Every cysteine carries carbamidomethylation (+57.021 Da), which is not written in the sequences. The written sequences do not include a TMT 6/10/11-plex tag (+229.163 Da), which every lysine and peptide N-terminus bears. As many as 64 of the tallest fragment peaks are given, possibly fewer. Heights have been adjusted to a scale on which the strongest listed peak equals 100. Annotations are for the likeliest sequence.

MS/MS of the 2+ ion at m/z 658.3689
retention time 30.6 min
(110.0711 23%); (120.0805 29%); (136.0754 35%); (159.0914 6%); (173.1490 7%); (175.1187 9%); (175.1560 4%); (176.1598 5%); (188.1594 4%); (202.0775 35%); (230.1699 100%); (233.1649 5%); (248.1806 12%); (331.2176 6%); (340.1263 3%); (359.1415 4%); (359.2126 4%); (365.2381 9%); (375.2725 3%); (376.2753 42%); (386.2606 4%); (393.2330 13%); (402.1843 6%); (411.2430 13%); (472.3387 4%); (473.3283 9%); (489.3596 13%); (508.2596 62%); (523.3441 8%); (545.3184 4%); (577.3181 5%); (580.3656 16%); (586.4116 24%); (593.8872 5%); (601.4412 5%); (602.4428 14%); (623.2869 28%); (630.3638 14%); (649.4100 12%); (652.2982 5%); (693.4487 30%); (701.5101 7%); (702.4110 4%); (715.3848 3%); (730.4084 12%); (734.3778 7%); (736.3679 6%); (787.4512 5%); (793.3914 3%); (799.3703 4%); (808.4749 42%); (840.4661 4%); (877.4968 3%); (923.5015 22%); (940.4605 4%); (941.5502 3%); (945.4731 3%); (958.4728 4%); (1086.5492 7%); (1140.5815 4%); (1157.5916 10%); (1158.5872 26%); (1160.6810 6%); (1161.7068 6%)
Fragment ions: 230.1699 is intact tag | 508.2596 is b2 | 376.2753 is y1 | 808.4749 is y5 | 136.0754 is imm. Y | 693.4487 is y4 | 120.0805 is imm. F | 623.2869 is b3 | 923.5015 is y6 | 580.3656 is y3 | 393.2330 is b1 | 365.2381 is a1 | 523.3441 is y2 | 736.3679 is b4 | 940.4605 is b6 | 793.3914 is b5
Best candidate: YN(+0.98)DIGFK
Reliability: 0.99
Modified residues: deamidation on N2
Formula: C56[13C]8H96N10[15N]2O17
Matched intensity: 54%
Bond coverage: 6 of 6
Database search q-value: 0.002
Order taken from the database: none

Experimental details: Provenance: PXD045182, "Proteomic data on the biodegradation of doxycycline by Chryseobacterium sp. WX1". Material from Chryseobacterium sp. P567 was analysed. Experimental condition: strain: WX1; material: cells; time: 24 h; medium: doxycycline degradation medium. Protease: trypsin. Spectra were acquired by HCD fragmentation; the instrument was Orbitrap Exploris 480.